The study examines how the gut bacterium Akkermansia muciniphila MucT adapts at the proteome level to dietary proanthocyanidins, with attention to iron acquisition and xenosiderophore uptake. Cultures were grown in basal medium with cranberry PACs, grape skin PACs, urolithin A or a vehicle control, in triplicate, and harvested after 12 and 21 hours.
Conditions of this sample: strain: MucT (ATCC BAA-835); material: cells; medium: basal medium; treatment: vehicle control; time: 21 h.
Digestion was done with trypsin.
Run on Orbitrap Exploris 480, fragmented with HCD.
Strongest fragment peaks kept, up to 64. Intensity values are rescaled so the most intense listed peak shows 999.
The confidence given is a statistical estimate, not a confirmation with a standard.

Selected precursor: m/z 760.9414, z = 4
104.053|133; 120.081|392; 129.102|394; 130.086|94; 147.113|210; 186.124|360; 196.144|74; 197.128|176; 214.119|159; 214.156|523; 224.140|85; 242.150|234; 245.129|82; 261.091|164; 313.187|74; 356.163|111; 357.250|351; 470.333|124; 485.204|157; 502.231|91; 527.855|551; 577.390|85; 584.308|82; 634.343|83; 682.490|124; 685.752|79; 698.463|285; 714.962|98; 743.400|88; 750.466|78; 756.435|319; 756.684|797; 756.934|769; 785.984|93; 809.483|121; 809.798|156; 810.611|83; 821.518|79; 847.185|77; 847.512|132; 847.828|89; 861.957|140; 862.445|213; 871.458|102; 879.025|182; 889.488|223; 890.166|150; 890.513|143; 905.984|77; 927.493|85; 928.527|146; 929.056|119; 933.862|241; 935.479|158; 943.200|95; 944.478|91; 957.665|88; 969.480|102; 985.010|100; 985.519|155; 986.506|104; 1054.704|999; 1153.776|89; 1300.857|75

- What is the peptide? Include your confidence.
  QIMELGAKDAKVDAAAGAFVPFKLVLPLK, 0.99

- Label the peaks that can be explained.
  y1 147.113, y3 357.250, y4 470.333, y6 682.490, y8 957.665, y9 1054.704, y9²⁺ 527.855, y10 1153.776, y10²⁺ 577.390, y11 1300.857, y13²⁺ 714.962, y14²⁺ 750.466, y15²⁺ 785.984, y16²⁺ 821.518, y17²⁺ 879.025, y20³⁺ 685.752, y24³⁺ 809.483, y25³⁺ 847.185, y27³⁺ 933.862, b2 242.150, b4 502.231, b8 871.458, b9 986.506, b19²⁺ 944.478, y1-H2O 129.102, y1-NH3 130.086, b2-H2O 224.140, b3-NH3 356.163, b4-NH3 485.204, b9-NH3 969.480, b11-H2O²⁺ 584.308, b12-NH3²⁺ 634.343, b18-H2O²⁺ 861.957, b18-NH3²⁺ 862.445, b19-H2O²⁺ 935.479, b20-H2O²⁺ 985.010, b20-NH3²⁺ 985.519, a2 214.156, p-H2O⁴⁺ 756.435, p-NH3⁴⁺ 756.684, internal-VP 197.128, internal-AAA 214.119, internal-PF 245.129, internal-ME 261.091, internal-PFKLVL 698.463, imm M 104.053, imm F 120.081, p-NH3⁴⁺+i 756.934, y25³⁺+i 847.512

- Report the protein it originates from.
  Cell division protein FtsA (Amuc_1101, B2UR42), residues 557 to 585.

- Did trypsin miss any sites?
  After K8, K11 and K23; 3 in total.

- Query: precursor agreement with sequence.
  Error +5.6 ppm vs. calculated m/z 760.9371.

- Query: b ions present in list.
  b2, b4, b8, b9 and b19.